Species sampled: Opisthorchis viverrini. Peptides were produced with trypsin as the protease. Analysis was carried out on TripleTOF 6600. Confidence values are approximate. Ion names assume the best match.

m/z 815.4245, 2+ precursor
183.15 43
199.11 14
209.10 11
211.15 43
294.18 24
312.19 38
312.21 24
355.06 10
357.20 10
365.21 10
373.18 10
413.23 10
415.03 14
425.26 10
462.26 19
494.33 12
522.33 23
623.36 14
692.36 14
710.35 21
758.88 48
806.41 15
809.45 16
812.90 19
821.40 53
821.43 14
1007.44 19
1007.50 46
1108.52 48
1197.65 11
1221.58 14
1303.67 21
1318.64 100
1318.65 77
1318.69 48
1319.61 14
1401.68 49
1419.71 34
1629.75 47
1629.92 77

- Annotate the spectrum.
  462.26 (y4); 692.36 (y6); 821.40 (y7); 1007.50 (y8); 1108.52 (y9); 1221.58 (y10); 1318.65 (y11); 1419.71 (y12); 710.35 (y12²⁺); 758.88 (y13²⁺); 211.15 (b2); 312.19 (b3); 522.33 (b5); 623.36 (b6); 809.45 (b7); 1401.68 (y12-H2O); 294.18 (b3-H2O); 183.15 (a2); 494.33 (a5); 806.41 (precursor-H2O²⁺)

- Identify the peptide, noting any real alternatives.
  LPTPLTWETELSSR
Estimated confidence: 99%

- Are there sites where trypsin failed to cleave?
  Missed sites: 0.

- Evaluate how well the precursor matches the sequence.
  With a calculated m/z of 815.4278, the error comes to -4.0 ppm.